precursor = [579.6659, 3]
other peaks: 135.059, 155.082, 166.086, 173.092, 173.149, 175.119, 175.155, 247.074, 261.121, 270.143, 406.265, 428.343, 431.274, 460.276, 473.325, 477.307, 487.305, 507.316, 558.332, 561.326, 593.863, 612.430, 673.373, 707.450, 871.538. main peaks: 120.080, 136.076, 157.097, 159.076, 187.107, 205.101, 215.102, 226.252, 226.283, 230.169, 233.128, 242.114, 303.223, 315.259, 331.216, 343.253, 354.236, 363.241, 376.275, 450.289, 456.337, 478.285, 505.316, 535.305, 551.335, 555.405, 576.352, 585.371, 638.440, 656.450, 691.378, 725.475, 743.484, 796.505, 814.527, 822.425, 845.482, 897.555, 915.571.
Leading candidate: [+229.1629]-LIVTSATMDAEK[+229.1629] (prob. 0.99)
Mods: a TMT 6/10/11-plex tag on the N-terminus and a TMT 6/10/11-plex tag on K12 | Elemental formula: C70[13C]8H135N15[15N]2O24S | Calculated mass: 1735.9796 Da | Error: -2.1 ppm | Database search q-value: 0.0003 | From protein: Pre-mRNA-splicing factor ATP-dependent RNA helicase PRP16 (DHX38, Q92620) | Residues: 680-691
Assigned peaks:
  155.082 int AT-H2O
  159.076 int SA
  173.092 int AT
  230.169 tag ion
  247.074 int MD
  315.259 a1
  343.253 b1
  376.275 y1
  428.343 a2
  456.337 b2
  487.305 y2-H2O
  505.316 y2
  555.405 b3
  576.352 y3
  638.440 b4-H2O
  656.450 b4
  673.373 y4-H2O
  691.378 y4
  725.475 b5-H2O
  743.484 b5
  796.505 b6-H2O
  814.527 b6
  822.425 y5
  897.555 b7-H2O
  915.571 b7

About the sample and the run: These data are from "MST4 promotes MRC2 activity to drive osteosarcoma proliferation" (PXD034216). The analysed material came from Homo sapiens. The study examines how the kinase MST4 drives osteosarcoma cell proliferation. SaOS-2 osteosarcoma cells overexpressing MST4 were compared with empty-vector control cells (three dish replicates each) by TMT-labelled quantitative proteomics, with follow-up PRM validation and siRNA knockdown of candidate proteins. Conditions of this sample: strain: SaOS-2; material: osteosarcoma cells; tmt mix: MST4 overexpression and empty vector control, three replicates each. The sample was digested using trypsin. The fragmentation method was HCD, and the measurements were made on Orbitrap Fusion.